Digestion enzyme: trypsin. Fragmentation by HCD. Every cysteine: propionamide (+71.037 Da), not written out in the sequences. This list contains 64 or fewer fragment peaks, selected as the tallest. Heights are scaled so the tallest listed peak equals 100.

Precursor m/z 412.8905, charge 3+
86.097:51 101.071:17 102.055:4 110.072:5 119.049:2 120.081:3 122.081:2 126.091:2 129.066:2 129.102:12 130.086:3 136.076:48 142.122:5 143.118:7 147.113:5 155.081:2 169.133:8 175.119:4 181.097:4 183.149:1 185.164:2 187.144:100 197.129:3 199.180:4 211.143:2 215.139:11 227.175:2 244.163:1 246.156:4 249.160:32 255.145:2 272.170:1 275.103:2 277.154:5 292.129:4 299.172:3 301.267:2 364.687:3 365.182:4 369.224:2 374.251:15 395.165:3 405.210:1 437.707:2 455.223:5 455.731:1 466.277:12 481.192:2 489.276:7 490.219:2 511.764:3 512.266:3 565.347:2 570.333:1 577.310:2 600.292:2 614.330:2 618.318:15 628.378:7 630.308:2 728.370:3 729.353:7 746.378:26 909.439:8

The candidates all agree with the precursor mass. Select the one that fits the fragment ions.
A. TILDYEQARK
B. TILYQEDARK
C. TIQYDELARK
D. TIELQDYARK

TILYQEDARK, labeled B. b and y ions with a match: 6 for A, 9 for B, 4 for C and 4 for D.

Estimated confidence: 99%
Identified fragments:
  147.113 y1+
  374.251 y3+
  489.276 y4+
  618.318 y5+
  746.378 y6+
  909.439 y7+
  455.223 y7++
  511.764 y8++
  215.139 b2+
  129.102 y1-H2O+
  130.086 y1-NH3+
  728.370 y6-H2O+
  729.353 y6-NH3+
  364.687 y6-H2O++
  365.182 y6-NH3++
  197.129 b2-H2O+
  187.144 a2+
  199.180 int. IL-CO
  227.175 int. IL
  249.160 int. LY-CO
  277.154 int. LY
  292.129 int. YQ
  405.210 int. LYQ
  86.097 imm(L/I)
  101.071 imm(Q)
  102.055 imm(E)
  136.076 imm(Y)
  512.266 y8++ isotope